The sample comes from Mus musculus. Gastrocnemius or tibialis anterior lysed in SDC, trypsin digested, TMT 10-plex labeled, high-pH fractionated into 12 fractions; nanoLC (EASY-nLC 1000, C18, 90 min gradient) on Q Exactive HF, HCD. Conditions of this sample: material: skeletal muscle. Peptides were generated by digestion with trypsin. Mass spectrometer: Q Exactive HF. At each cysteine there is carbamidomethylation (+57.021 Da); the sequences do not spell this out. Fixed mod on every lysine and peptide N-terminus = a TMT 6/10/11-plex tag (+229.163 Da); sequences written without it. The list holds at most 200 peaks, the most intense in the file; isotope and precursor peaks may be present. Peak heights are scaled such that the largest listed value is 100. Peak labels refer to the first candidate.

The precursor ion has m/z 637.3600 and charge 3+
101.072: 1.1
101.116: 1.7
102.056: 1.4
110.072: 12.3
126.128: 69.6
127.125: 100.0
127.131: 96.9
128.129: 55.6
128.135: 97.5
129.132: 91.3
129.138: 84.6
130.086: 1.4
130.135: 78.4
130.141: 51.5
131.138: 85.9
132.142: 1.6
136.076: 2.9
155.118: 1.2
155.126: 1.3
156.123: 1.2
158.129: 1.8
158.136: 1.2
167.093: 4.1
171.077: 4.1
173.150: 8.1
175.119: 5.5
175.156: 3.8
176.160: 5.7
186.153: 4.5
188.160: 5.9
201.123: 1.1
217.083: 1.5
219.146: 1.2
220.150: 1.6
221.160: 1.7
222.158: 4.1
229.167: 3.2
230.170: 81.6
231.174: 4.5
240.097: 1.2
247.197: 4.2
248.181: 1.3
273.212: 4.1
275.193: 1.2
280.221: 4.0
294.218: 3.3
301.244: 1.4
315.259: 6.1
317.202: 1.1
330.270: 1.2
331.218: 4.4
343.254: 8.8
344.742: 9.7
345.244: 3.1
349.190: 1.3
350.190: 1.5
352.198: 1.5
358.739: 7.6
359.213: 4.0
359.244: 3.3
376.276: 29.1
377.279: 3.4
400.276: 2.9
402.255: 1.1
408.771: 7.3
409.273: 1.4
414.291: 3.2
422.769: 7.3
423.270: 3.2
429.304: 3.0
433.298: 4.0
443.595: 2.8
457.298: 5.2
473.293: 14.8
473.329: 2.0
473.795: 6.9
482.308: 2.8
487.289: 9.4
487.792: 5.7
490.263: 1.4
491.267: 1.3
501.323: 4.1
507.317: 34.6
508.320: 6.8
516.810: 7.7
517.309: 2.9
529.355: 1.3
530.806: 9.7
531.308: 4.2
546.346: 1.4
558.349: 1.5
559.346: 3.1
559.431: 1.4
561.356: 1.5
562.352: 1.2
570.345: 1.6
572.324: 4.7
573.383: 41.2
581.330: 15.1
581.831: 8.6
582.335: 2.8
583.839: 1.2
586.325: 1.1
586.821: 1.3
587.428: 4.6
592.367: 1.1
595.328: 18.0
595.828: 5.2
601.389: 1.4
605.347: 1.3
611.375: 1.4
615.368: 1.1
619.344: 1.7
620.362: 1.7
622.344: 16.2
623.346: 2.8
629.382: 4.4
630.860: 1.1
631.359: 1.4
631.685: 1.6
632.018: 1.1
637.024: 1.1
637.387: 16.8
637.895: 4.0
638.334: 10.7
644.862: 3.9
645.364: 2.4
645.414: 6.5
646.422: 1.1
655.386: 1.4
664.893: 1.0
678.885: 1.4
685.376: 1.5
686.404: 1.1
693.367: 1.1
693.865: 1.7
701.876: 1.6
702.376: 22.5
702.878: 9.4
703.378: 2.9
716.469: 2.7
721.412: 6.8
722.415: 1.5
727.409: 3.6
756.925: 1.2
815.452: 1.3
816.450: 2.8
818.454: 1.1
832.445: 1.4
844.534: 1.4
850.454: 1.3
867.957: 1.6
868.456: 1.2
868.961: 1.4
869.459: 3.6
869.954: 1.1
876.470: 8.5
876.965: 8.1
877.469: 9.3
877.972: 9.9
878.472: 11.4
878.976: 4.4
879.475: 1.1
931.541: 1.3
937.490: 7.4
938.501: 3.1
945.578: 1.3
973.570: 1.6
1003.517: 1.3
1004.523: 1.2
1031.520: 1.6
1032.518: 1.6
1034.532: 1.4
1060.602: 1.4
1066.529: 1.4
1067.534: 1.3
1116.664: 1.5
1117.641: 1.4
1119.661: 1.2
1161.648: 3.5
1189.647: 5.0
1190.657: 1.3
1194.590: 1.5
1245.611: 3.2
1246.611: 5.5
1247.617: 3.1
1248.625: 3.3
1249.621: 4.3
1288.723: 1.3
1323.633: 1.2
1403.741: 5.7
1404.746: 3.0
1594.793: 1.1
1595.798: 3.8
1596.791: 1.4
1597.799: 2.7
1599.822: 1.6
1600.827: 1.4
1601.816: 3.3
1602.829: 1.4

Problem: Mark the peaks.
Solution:
376.28  y1
507.32  y2
622.34  y3
721.41  y4
850.45  y5
937.49  y6
1066.53  y7
1194.59  y8
1323.63  y9
587.43  b1
294.22  b1++
716.47  b2
358.74  b2++
844.53  b3
422.77  b3++
973.57  b4
487.29  b4++
1060.60  b5
530.81  b5++
1189.65  b6
595.33  b6++
1288.72  b7
644.86  b7++
1403.74  b8
702.38  b8++
832.45  y5-H2O
586.33  b6-H2O++
693.37  b8-H2O++
693.87  b8-NH3++
559.43  a1
945.58  a4
1161.65  a6
631.69  precursor-NH3+++
101.07  imm. Q
102.06  imm. E
230.17  cleaved tag
126.13  reporter ion
127.13  reporter ion
127.13  reporter ion
128.13  reporter ion
128.14  reporter ion
129.13  reporter ion
129.14  reporter ion
130.14  reporter ion
130.14  reporter ion
131.14  reporter ion
132.14  reporter ion isotope
231.17  cleaved tag isotope
359.24  b2++ isotope
377.28  y1 isotope
423.27  b3++ isotope
487.79  b4++ isotope
508.32  y2 isotope
531.31  b5++ isotope
586.82  b6-H2O++ isotope
595.83  b6++ isotope
623.35  y3 isotope
632.02  precursor-NH3+++ isotope
645.36  b7++ isotope
702.88  b8++ isotope
703.38  b8++ 2nd isotope
722.42  y4 isotope
938.50  y6 isotope
1067.53  y7 isotope
1190.66  b6 isotope
1404.75  b8 isotope

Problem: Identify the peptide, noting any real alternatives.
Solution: KEQESEVDMK
Match confidence: firm, 99%

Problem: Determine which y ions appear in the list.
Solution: y1, y2, y3, y4, y5, y6, y7, y8 and y9.

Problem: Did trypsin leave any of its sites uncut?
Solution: Missed cleavages: 1; C-terminal to K1.

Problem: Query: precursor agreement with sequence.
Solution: The m/z should be 637.3551 in theory, so the error is +7.7 ppm.

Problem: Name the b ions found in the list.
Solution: b1, b2, b3, b4, b5, b6, b7 and b8.